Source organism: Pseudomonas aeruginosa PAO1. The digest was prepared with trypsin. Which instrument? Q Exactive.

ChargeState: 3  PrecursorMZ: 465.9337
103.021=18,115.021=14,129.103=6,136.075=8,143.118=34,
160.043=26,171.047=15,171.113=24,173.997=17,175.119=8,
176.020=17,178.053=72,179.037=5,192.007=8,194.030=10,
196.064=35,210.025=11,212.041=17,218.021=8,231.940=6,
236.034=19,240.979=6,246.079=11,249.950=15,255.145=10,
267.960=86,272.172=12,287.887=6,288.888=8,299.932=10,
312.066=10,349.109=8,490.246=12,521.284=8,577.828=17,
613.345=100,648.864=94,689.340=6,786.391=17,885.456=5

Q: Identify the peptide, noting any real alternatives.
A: VAALRVPGAASMPR
ID confidence: 99%

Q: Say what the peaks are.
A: a2 143.12, b2 171.11, y1 175.12, y2-NH3 255.15, y2 272.17, y4 490.25, y10^2 521.28, y11^2 577.83, y12^2 613.35, y13^2 648.86, y7 689.34, y8 786.39, y9 885.46

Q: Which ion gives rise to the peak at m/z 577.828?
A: m/z 577.828 is identified as y11^2, representing the last 11 residues (LRVPGAASMPR), charge 2+.

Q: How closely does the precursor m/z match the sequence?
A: theoretical_mz=465.9345; error=-1.7 ppm.